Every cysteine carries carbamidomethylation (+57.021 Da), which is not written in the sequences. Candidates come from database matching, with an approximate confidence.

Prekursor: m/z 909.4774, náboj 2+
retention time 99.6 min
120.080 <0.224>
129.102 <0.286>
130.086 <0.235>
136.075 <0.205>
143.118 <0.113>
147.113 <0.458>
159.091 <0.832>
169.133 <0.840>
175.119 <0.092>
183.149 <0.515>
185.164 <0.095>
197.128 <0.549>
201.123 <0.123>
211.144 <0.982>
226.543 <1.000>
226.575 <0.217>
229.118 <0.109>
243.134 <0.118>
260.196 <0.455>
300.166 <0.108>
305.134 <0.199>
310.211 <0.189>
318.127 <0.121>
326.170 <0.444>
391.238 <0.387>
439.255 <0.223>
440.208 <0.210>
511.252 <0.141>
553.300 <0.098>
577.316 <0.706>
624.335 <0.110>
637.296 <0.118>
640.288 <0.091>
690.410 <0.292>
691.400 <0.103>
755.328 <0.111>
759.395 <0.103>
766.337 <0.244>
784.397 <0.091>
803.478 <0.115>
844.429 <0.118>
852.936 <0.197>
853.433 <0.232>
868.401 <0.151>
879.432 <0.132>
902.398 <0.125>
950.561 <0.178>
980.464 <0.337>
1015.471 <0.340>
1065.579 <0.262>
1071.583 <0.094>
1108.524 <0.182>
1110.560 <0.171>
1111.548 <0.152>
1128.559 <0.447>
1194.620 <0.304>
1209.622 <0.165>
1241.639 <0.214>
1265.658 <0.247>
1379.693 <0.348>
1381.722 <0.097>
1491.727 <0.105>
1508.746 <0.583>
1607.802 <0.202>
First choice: LPVENAEDFIIWMLK
How sure: 0.99
PTMs: none | Cleavages seen: 14 of 14 | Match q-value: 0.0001 | Order not shown by the fragments: none
Fragment assignments:
y1: 147.113
y2: 260.196
y3: 391.238
y4: 577.316
y6: 803.478
y7: 950.561
y8: 1065.579
y9: 1194.620
y10: 1265.658
y11: 1379.693
y12: 1508.746
y13: 1607.802
y14++: 852.936
b2: 211.144
b3: 310.211
b4: 439.255
b5: 553.300
b6: 624.335
b8: 868.401
b9: 1015.471
b10: 1128.559
b11: 1241.639
y1-H2O: 129.102
y1-NH3: 130.086
y12-NH3: 1491.727
y14-NH3++: 844.429
a2: 183.149
internal-PV-CO: 169.133
internal-PV: 197.128
internal-VE-CO: 201.123
internal-VE: 229.118
internal-WM: 318.127
internal-PVE: 326.170
internal-PVENA: 511.252
internal-PVENAE: 640.288
immonium F: 120.080
immonium W: 159.091
y14++ iso1: 853.433

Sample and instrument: Sample source (organism): Fervidobacterium pennivorans DSM 9078. Conditions of this sample: strain: DSM 9078; genome: CP003260. The proteins were cleaved with trypsin. Spectra were acquired on Orbitrap Exploris 480.